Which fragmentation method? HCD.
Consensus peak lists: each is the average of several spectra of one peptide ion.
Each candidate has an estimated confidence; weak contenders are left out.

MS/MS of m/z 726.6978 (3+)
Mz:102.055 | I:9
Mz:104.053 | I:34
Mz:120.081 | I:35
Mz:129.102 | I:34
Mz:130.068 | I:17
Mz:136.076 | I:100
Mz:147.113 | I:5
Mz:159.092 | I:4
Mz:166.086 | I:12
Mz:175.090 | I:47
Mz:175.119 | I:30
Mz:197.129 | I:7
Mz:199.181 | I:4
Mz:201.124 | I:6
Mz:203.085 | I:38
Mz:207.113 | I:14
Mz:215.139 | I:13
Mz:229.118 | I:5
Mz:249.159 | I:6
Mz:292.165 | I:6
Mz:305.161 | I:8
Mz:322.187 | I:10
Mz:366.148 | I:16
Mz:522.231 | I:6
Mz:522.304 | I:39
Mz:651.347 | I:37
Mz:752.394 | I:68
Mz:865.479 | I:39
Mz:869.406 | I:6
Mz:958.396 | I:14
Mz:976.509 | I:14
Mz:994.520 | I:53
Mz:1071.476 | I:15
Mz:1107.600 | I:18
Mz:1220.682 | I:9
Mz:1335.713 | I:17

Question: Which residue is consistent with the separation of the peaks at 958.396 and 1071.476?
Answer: The gap amounts to 113.080; the matching residue is leucine or isoleucine (L/I) at residue mass 113.084.

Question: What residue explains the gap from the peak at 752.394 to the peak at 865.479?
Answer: Observed difference: 113.085. Matching residue: leucine or isoleucine (L/I). Residue mass: 113.084.

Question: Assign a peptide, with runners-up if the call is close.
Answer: MAYADYKDLIELTESLFR (confidence 99%)

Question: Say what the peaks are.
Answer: 136.08 is Y immonium; 752.39 is y6; 994.52 is y8; 175.09 is a2; 865.48 is y7; 522.30 is y4; 203.09 is b2; 651.35 is y5; 120.08 is F immonium; 104.05 is M immonium; 175.12 is y1; 1107.60 is y9; 1335.71 is y11; 366.15 is b3; 1071.48 is b9; 958.40 is b8; 976.51 is y8-H2O; 215.14 is internal LT; 322.19 is y2; 1220.68 is y10; 102.06 is E immonium; 305.16 is y2-NH3; 197.13 is internal LT-H2O; 201.12 is internal SL; 292.17 is internal YK; 229.12 is internal DL

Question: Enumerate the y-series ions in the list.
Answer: y1, y2, y4, y5, y6, y7, y8, y9, y10 and y11.

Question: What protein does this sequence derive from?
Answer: Lysine--tRNA ligase (lysS, P0A8N3), residues 282 to 299.